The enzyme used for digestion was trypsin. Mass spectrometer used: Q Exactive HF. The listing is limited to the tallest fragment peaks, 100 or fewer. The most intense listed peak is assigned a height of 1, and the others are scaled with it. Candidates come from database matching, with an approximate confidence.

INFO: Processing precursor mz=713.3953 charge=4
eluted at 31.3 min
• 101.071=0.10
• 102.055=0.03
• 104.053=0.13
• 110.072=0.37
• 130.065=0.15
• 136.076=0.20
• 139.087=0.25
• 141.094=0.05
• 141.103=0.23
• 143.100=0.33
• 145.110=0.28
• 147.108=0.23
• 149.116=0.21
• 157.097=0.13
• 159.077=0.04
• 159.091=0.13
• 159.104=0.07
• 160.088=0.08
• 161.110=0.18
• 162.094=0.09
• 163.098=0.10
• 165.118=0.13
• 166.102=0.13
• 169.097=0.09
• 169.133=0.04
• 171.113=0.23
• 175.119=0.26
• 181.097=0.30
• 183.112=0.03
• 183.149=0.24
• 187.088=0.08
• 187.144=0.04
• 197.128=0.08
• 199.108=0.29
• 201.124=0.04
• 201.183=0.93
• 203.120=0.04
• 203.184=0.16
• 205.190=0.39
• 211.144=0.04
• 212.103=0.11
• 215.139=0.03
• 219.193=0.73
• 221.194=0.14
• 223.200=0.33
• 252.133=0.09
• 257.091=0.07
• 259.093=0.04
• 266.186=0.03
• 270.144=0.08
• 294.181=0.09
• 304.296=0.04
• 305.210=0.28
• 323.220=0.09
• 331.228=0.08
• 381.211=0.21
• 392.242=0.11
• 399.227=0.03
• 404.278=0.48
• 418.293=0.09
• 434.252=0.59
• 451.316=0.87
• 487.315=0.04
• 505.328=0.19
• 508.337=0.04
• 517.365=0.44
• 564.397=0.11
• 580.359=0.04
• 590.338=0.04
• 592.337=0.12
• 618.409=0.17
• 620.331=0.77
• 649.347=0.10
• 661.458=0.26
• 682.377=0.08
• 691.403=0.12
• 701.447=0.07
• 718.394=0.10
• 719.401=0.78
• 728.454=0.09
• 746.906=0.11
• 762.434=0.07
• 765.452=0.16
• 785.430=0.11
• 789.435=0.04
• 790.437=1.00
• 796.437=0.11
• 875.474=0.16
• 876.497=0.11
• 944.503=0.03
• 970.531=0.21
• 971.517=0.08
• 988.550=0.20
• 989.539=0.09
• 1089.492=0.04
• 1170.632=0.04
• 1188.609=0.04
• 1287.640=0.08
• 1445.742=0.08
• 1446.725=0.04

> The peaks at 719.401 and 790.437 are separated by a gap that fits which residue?
The gap amounts to 71.036; the matching residue is alanine (A) at residue mass 71.037.

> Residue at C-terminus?
Lysine [K].

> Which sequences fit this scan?
[iTRAQ8plex]-EWVAPTISAVENDRGPYPLK[iTRAQ8plex]
ID confidence: 0.99
Also possible: nothing close

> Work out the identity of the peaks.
{"451.316": "y1+", "564.397": "y2+", "661.458": "y3+", "331.228": "y3++", "682.377": "y9++", "746.906": "y10++", "796.437": "y11++", "875.474": "y13++", "434.252": "b1+", "620.331": "b2+", "719.401": "b3+", "790.437": "b4+", "988.550": "b6+", "970.531": "b6-H2O+", "1170.632": "b8-H2O+", "592.337": "a2+", "691.403": "a3+", "252.133": "internal APT-H2O", "270.144": "internal APT", "102.055": "Imm-E", "136.076": "Imm-Y", "159.091": "Imm-W", "305.210": "intact tag"}